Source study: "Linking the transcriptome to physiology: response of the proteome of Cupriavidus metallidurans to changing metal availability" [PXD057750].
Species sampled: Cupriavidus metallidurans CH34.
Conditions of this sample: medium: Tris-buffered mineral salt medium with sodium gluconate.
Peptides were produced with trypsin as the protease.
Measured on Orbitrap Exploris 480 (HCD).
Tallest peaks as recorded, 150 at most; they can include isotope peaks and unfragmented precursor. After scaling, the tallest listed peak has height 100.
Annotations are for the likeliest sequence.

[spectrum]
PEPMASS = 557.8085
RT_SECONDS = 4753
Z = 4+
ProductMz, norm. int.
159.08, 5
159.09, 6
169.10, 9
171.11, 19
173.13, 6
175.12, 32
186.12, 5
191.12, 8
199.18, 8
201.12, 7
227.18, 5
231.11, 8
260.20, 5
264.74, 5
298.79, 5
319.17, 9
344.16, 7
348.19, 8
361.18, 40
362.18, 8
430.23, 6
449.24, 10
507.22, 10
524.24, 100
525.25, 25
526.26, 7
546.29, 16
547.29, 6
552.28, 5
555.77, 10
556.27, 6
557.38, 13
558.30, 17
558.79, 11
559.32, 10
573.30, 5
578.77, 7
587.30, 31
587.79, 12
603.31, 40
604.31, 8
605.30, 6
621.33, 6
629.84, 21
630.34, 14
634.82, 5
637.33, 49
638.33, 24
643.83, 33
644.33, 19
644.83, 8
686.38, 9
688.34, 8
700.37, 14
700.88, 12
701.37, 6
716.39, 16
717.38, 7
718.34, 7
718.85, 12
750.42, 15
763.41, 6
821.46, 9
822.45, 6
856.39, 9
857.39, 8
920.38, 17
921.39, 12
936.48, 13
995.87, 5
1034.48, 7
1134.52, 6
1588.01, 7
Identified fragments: 603.31 = y7; 643.83 = b11^2+; 587.30 = b10^2+; 644.33 = b11^2+ 13C; 716.39 = y8; 546.29 = y6; 700.37 = b12^2+; 700.88 = b12^2+ 13C; 449.24 = y5; 644.83 = b11^2+ 13C2; 604.31 = y7 13C; 348.19 = y4; 578.77 = b10-NH3^2+; 547.29 = y6 13C; 701.37 = b12^2+ 13C2; 634.82 = b11-H2O^2+; 186.12 = y2-H2O
Putative peptide: K(cam)DDVELSKSNILLIGPTGSGK [very low, 25%]; KDDVELSK(cam)SNILLIGPTGSGK [very low, 10%]; something unlisted [moderate, 65%]
Observed mass: 2227.205 Da